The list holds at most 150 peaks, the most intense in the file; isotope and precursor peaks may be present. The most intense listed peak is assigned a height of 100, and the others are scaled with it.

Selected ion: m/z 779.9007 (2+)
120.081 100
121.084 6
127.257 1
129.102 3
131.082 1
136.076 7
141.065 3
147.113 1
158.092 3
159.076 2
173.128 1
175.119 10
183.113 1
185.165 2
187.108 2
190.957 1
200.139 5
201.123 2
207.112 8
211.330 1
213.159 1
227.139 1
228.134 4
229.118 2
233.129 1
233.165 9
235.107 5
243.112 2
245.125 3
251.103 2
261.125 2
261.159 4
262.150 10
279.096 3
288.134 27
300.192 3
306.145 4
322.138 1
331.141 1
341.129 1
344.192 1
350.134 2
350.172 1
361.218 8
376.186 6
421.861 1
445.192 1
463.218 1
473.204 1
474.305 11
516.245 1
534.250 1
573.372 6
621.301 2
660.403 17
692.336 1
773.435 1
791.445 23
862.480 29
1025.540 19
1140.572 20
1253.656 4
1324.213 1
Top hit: ASFLDYAMSVIVSR
Probability correct: 99%
PTMs: none
Calculated mass: 1557.7861 Da
Bonds covered: 12 of 13
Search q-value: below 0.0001
Protein match: DNA gyrase subunit A (gyrA, A0A0B6ALX9)
Stretches of unproven order: A1-S2
Ion assignments:
  120.081 immonium F
  862.480 y8
  288.134 b3-H2O
  791.445 y7
  1140.572 y10
  1025.540 y9
  660.403 y6
  474.305 y4
  175.119 y1
  262.150 y2
  233.165 int(FL-CO)
  361.218 y3
  207.112 int(SF-CO)
  136.076 immonium Y
  121.084 immonium F 13C
  573.372 y5
  376.186 int(FLD)
  235.107 int(SF)
  1253.656 y11
  306.145 b3
  261.159 int(FL)
  279.096 int(DY)
  245.125 y2-NH3
  141.065 b2-H2O
  300.192 int(SVI)
  158.092 y1-NH3
  350.134 int(DYA)
  187.108 int(SV)
  201.123 int(LD-CO)
  251.103 int(DY-CO)
  159.076 b2
  229.118 int(LD)
  185.165 int(VI-CO)
  131.082 a2
  773.435 y7-H2O
  516.245 b5-H2O
  344.192 y3-NH3
  463.218 int(SFLD)
  534.250 b5
  213.159 int(VI)

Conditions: The origin of the sample is Priestia megaterium NBRC 15308 = ATCC 14581. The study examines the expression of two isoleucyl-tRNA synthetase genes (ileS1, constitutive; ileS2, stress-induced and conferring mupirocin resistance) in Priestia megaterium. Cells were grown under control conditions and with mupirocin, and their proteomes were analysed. Sample details: strain: NBRC 15308 (ATCC 14581). enzyme=trypsin. The measurements were made on Q Exactive.